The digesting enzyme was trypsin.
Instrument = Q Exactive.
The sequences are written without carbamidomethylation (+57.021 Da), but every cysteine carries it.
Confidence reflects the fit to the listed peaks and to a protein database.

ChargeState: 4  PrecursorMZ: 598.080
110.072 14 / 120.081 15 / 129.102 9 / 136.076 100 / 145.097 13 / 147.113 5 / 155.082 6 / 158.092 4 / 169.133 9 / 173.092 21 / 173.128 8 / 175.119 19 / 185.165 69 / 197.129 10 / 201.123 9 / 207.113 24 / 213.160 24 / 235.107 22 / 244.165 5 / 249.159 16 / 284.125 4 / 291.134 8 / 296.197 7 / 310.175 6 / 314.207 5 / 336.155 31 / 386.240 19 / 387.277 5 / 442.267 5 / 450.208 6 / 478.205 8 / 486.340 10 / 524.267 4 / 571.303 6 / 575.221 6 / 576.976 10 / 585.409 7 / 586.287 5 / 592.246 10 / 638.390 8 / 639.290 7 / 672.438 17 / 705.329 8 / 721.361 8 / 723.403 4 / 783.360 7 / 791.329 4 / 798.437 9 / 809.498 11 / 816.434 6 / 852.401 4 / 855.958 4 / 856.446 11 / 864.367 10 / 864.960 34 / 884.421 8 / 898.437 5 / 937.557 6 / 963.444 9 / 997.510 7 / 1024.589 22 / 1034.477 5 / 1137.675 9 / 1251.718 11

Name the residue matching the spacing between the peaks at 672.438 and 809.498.
Subtraction gives 137.060, which matches the residue mass of histidine (H) (137.059).

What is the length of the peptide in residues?
22 residues in total.

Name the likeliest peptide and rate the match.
{"VITAYIPGEGHNISQHSVVLVR": "confident, 99%"}

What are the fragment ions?
136.076: immonium Y, 185.165: a2, 864.960: y16(2+), 336.155: int(TAY), 207.113: int(AY-CO), 213.160: b2, 235.107: int(AY), 1024.589: y9, 173.092: int(TA), 175.119: y1, 672.438: y6, 110.072: immonium H, 145.097: int(TA-CO), 856.446: y16-NH3(2+), 1251.718: y11, 809.498: y7, 592.246: int(PGEGHN), 486.340: y4, 576.976: y16(3+), 1137.675: y10, 201.123: int(IS), 478.205: int(PGEGH), 173.128: int(IS-CO), 585.409: y5, 296.197: b3-H2O, 816.434: y15(2+), 937.557: y8, 155.082: int(PG), 314.207: b3, 284.125: int(PGE), 158.092: y1-NH3, 723.403: y13(2+), 855.958: y16-H2O(2+)

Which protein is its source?
Small ribosomal subunit protein uS12m (mrps12, Q7S9I4), residues 108 to 129.